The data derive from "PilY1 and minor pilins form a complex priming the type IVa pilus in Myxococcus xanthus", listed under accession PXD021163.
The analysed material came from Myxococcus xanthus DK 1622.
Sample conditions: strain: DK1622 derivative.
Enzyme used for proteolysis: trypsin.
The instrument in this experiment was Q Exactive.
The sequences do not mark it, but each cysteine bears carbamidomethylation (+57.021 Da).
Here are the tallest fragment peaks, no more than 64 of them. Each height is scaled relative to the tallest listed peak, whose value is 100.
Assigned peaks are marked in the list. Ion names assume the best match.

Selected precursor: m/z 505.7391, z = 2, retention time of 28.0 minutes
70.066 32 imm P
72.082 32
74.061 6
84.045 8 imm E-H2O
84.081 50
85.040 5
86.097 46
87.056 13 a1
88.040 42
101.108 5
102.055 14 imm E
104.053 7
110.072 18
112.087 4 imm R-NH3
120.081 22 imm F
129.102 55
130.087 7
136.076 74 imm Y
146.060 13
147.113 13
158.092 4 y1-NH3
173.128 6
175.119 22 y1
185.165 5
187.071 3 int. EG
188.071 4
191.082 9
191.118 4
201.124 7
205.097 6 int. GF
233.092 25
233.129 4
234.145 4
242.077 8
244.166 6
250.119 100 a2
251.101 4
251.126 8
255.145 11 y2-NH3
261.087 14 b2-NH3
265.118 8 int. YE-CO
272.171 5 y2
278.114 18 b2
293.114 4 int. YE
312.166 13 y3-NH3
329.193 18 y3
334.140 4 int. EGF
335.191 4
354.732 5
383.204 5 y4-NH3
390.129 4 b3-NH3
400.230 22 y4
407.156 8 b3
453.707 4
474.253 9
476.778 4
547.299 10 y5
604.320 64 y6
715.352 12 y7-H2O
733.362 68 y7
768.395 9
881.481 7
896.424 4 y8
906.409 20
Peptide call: NYEGFAGPR - near certain
Mods: none
Elemental formula: C45H63N13O14
Theoretical neutral mass: 1009.4617 Da
Cleavages seen: 8 of 8
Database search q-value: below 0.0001
Source protein: Protein translocase subunit SecY (secY, Q1D755)
Observed mass: 1009.464 Da
Order not fixed by the main ion series: none